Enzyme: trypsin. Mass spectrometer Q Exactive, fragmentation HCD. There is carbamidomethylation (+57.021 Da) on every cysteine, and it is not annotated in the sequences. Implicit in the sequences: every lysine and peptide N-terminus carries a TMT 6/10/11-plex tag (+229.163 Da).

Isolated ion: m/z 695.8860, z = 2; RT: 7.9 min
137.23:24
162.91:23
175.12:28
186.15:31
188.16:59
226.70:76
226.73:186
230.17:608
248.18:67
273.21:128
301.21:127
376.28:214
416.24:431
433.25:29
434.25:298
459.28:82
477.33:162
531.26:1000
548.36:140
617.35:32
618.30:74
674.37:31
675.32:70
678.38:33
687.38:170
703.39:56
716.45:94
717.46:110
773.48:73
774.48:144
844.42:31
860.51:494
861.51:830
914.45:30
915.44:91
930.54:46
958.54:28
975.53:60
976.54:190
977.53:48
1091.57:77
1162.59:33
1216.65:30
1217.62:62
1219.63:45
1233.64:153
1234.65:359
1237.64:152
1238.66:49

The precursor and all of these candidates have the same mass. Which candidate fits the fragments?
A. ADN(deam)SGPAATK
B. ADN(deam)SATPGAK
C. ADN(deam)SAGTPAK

Candidate A, ADN(deam)SGPAATK.

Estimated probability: 0.90
Annotated peaks: 230.17 is cleaved tag; 273.21 is a1; 301.21 is b1; 376.28 is y1; 416.24 is b2; 477.33 is y2; 531.26 is b3; 548.36 is y3; 618.30 is b4; 675.32 is b5; 716.45 is y5; 773.48 is y6; 860.51 is y7; 914.45 is b8; 975.53 is y8